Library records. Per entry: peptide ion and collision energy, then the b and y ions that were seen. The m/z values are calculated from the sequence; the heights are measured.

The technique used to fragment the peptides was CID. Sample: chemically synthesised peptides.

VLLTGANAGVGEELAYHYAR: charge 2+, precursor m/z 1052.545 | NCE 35
326.244 = 1.0 (b3); 409.219 = 13.0 (y3);
427.292 = 2.0 (b4); 546.278 = 37.0 (y4);
555.350 = 3.0 (b6); 669.393 = 3.0 (b7);
682.833 = 2.0 (y12++); 709.342 = 39.0 (y5);
718.352 = 3.0 (y13++); 740.430 = 10.0 (b8);
775.373 = 3.0 (y14++); 780.379 = 34.0 (y6);
797.452 = 3.0 (b9); 810.892 = 7.0 (y15++);
839.403 = 18.0 (y16++); 889.926 = 42.0 (y17++);
893.463 = 19.0 (y7); 896.520 = 10.0 (b10);
946.469 = 42.0 (y18++); 953.541 = 2.0 (b11);
1003.010 = 5.0 (y19++); 1022.505 = 23.0 (y8);
1082.584 = 3.0 (b12); 1151.548 = 12.0 (y9);
1208.569 = 100.0 (y10); 1211.627 = 4.0 (b13);
1307.638 = 18.0 (y11); 1324.711 = 4.0 (b14);
1364.659 = 71.0 (y12); 1395.748 = 7.0 (b15);
1435.696 = 28.0 (y13); 1549.739 = 29.0 (y14);
1558.811 = 6.0 (b16); 1620.776 = 7.0 (y15);
1677.798 = 13.0 (y16); 1695.870 = 14.0 (b17);
1778.846 = 6.0 (y17); 1858.933 = 7.0 (b18);
1929.970 = 7.0 (b19)

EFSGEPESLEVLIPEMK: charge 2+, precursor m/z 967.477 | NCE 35
278.153 = 3.0 (y2); 504.249 = 100.0 (y4);
550.214 = 10.0 (b5); 617.333 = 21.0 (y5);
692.873 = 8.0 (y12++); 730.417 = 15.0 (y6);
776.310 = 2.0 (b7); 829.485 = 12.0 (y7);
863.342 = 2.0 (b8); 958.528 = 10.0 (y8);
976.426 = 2.0 (b9); 1071.612 = 5.0 (y9);
1105.468 = 5.0 (b10); 1158.644 = 8.0 (y10);
1204.537 = 11.0 (b11); 1287.687 = 2.0 (y11);
1317.621 = 21.0 (b12); 1384.739 = 91.0 (y12);
1430.705 = 97.0 (b13); 1513.782 = 2.0 (y13);
1570.803 = 3.0 (y14); 1656.800 = 1.0 (b15);
1657.835 = 2.0 (y15)

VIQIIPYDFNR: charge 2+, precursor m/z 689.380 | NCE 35
341.218 = 10.0 (b3); 406.190 = 2.0 (y6++);
436.230 = 1.0 (y3); 454.302 = 23.0 (b4);
551.257 = 1.0 (y4); 567.386 = 45.0 (b5);
583.304 = 13.0 (y9++); 639.846 = 1.0 (y10++);
714.321 = 1.0 (y5); 811.373 = 100.0 (y6);
924.457 = 17.0 (y7); 1037.542 = 9.0 (y8);
1165.600 = 2.0 (y9)

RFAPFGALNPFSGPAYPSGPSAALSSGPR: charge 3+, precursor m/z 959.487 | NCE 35
375.214 = 1.0 (b3); 416.225 = 2.0 (y4);
472.267 = 1.0 (b4); 503.257 = 4.0 (y5);
592.307 = 22.0 (y13++); 616.341 = 3.0 (y6);
619.335 = 1.0 (b5); 653.341 = 2.0 (b12++);
673.839 = 11.0 (y14++); 681.851 = 1.0 (b13++);
687.378 = 4.0 (y7); 730.378 = 1.0 (b14++);
747.394 = 4.0 (b7); 758.416 = 19.0 (y8);
765.896 = 18.0 (b15++); 786.394 = 11.0 (y17++);
829.910 = 5.0 (y18++); 845.448 = 1.0 (y9);
847.428 = 100.0 (b16++); 860.478 = 7.0 (b8);
895.954 = 2.0 (b17++); 939.470 = 5.0 (b18++);
942.500 = 9.0 (y10); 974.521 = 14.0 (b9);
999.522 = 6.0 (y11); 1008.992 = 6.0 (y21++);
1065.534 = 2.0 (y22++); 1086.554 = 5.0 (y12);
1095.542 = 3.0 (b22++); 1129.564 = 3.0 (y24++);
1131.061 = 4.0 (b23++); 1183.607 = 94.0 (y13);
1187.603 = 4.0 (b24++); 1218.642 = 4.0 (b11);
1231.119 = 3.0 (b25++); 1251.624 = 4.0 (y26++);
1274.635 = 2.0 (b26++); 1305.674 = 6.0 (b12);
1346.670 = 8.0 (y14); 1362.695 = 7.0 (b13);
1514.760 = 3.0 (y16); 1530.785 = 2.0 (b15);
1571.781 = 1.0 (y17); 1693.849 = 6.0 (b16)

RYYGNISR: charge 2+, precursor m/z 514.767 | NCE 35
175.119 = 60.0 (y1); 245.143 = 12.0 (y4++);
262.151 = 10.0 (y2); 270.632 = 6.0 (b4++);
320.172 = 4.0 (b2); 327.653 = 6.0 (b5++);
375.235 = 14.0 (y3); 384.195 = 4.0 (b6++);
427.711 = 6.0 (b7++); 436.717 = 36.0 (y7++);
483.235 = 100.0 (b3); 489.278 = 40.0 (y4);
540.257 = 6.0 (b4); 546.299 = 28.0 (y5);
654.299 = 84.0 (b5); 709.363 = 74.0 (y6);
767.383 = 62.0 (b6); 854.416 = 82.0 (b7);
872.426 = 98.0 (y7)

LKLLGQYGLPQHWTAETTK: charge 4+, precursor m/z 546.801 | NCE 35
242.186 = 2.0 (b2); 327.221 = 3.0 (b6++);
355.270 = 1.0 (b3); 400.200 = 18.0 (y10+++);
408.753 = 5.0 (b7++); 437.263 = 3.0 (b8++);
468.354 = 4.0 (b4); 493.805 = 13.0 (b9++);
511.256 = 11.0 (y13+++); 525.376 = 2.0 (b5);
572.950 = 6.0 (y15+++); 599.796 = 100.0 (y10++);
610.644 = 2.0 (y16+++); 648.339 = 13.0 (y17+++);
650.336 = 2.0 (y6); 653.434 = 5.0 (b6);
656.338 = 9.0 (y11++); 684.849 = 44.0 (y12++);
691.037 = 8.0 (y18+++); 766.381 = 31.0 (y13++);
767.930 = 8.0 (b13++); 816.498 = 1.0 (b7);
858.921 = 4.0 (y15++); 873.519 = 5.0 (b8);
986.603 = 2.0 (b9)

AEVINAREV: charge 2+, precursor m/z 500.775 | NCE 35
201.087 = 44.0 (b2); 247.129 = 4.0 (y2);
300.155 = 53.0 (b3); 377.714 = 2.0 (b7++);
400.735 = 23.0 (y7++); 403.230 = 21.0 (y3);
413.239 = 33.0 (b4); 442.235 = 28.0 (b8++);
465.256 = 2.0 (y8++); 474.267 = 27.0 (y4);
527.282 = 9.0 (b5); 588.310 = 100.0 (y5);
598.320 = 8.0 (b6); 701.394 = 77.0 (y6);
754.421 = 18.0 (b7); 800.462 = 59.0 (y7);
883.463 = 10.0 (b8)

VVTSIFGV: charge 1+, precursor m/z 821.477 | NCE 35
300.192 = 9.5 (b3); 322.176 = 9.5 (y3);
387.224 = 13.5 (b4); 435.260 = 6.8 (y4);
500.308 = 87.8 (b5); 522.292 = 16.2 (y5);
623.340 = 33.8 (y6); 647.376 = 100.0 (b6);
704.398 = 45.9 (b7); 722.408 = 8.1 (y7)